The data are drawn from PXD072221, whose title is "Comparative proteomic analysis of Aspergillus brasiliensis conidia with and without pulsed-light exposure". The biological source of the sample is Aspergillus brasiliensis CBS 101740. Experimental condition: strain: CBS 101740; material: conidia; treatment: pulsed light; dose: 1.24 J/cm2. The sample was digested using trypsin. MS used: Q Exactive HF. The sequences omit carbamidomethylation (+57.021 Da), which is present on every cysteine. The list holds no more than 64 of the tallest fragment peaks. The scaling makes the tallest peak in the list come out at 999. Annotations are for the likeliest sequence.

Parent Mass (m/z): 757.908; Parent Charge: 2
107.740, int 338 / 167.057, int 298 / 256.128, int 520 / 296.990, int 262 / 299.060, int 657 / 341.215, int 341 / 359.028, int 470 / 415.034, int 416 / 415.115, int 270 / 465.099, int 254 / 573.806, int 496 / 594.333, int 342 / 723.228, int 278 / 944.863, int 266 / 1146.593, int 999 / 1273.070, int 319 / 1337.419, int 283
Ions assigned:
1146.593  y11
573.806  y11^2+
256.128  b3
594.333  b6
Candidates:
1. TGPLPQQQAPAAHAK [0.60]
Neutral mass: 1513.801 Da